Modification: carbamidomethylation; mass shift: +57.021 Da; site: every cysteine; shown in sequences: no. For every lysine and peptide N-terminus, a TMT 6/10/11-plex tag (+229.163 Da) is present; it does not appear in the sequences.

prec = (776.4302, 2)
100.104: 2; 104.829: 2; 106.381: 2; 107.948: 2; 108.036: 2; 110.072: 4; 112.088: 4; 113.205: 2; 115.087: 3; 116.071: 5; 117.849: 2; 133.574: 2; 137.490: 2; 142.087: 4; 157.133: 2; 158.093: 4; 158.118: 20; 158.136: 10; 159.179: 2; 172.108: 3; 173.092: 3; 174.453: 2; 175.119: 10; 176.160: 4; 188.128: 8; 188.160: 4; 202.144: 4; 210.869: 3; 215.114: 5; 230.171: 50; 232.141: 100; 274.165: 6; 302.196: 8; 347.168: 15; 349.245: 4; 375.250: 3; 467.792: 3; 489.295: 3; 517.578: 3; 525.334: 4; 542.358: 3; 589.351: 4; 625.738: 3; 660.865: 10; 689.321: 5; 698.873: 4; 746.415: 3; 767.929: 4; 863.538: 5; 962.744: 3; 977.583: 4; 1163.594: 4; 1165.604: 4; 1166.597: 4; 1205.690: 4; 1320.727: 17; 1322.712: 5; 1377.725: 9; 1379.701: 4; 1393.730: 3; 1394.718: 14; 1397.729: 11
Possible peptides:
#1 FKENVEDGR - 0.95
Mods: only the fixed ones
Formula: C62[13C]8H112N16[15N]2O21
Intensity explained: 53%
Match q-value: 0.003
Interpreted peaks:
m/z 175.119: y1
m/z 232.141: y2
m/z 347.168: y3
m/z 689.321: y6
m/z 863.538: b3
m/z 977.583: b4
m/z 489.295: b4++
m/z 1205.690: b6
m/z 1320.727: b7
m/z 660.865: b7++
m/z 158.093: y1-NH3
m/z 215.114: y2-NH3
m/z 349.245: a1
m/z 112.088: imm(R-NH3)
m/z 230.171: intact tag

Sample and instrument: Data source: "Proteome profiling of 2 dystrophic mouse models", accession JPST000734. Taxon: Mus musculus. Conditions of this sample: strain: C57BL/6 background; material: tibialis anterior muscle; health: mixed: healthy and Duchenne muscular dystrophy models; time: 80 weeks of age; multiplexed genotypes: wild type, mdx, mdx52 (3 mice each); fraction: IEF fraction 61. Digestion of the proteins employed trypsin. Peptides were fragmented with HCD and the spectra were recorded on Q Exactive.